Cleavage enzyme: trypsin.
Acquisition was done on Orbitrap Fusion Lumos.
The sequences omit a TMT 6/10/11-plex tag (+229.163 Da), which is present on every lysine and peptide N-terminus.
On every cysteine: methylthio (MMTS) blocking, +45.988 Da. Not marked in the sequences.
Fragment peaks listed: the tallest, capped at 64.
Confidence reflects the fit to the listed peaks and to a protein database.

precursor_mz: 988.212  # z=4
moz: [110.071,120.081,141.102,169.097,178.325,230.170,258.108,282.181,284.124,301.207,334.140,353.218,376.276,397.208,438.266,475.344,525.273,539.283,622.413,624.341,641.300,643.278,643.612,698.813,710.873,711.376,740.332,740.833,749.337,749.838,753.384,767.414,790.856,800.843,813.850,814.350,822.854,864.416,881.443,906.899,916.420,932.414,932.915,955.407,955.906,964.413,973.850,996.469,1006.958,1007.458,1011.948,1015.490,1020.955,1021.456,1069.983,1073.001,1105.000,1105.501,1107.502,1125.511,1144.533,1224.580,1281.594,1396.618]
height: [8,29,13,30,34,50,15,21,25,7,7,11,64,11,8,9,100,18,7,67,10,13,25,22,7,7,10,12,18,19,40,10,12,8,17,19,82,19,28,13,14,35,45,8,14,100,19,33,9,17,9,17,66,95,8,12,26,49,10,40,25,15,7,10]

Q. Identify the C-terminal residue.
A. K, that is, lysine.

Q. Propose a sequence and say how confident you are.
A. AHCLSEVEHDTM[Oxidation]PADLPAIAADFVEDQEVCK
Certainty: secure

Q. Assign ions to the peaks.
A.
110.071 → H immonium
120.081 → F immonium
141.102 → internal PA-28
169.097 → internal PA
230.170 → cleaved tag
258.108 → internal QE
282.181 → internal LPA
284.124 → internal PAD
301.207 → b1
334.140 → internal ADF
353.218 → internal PAIA
376.276 → y1
397.208 → internal PADL
438.266 → b2
525.273 → y2
539.283 → internal PAIAAD
624.341 → y3
641.300 → b9(2+)
643.278 → b15(3+)
643.612 → b15(3+) isotope
698.813 → b10(2+)
740.332 → b11-18(2+)
740.833 → b11-18(2+) isotope
749.337 → b11(2+)
749.838 → b11(2+) isotope
753.384 → y4
813.850 → b12-18(2+)
814.350 → b12-18(2+) isotope
822.854 → b12(2+)
864.416 → y5-17
881.443 → y5
906.899 → b14(2+)
916.420 → b6
955.407 → b15-18(2+)
955.906 → b15-18(2+) isotope
964.413 → b15(2+)
996.469 → y6
1011.948 → b16-18(2+)
1015.490 → b7
1020.955 → b16(2+)
1021.456 → b16(2+) isotope
1105.000 → b18(2+)
1105.501 → b18(2+) isotope
1107.502 → y7-18
1125.511 → y7
1144.533 → b8
1224.580 → y8
1281.594 → b9
1396.618 → b10

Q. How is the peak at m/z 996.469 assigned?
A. The peak at m/z 996.469 comes from y6, that is, the last 6 residues (DQEVCK), charge 1+.

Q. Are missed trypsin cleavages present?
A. None.

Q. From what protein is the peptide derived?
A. Albumin (Alb, P07724), residues 311 to 341.

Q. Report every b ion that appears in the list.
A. b1, b2, b6, b7, b8, b9, b10, b11, b12, b14, b15, b16 and b18.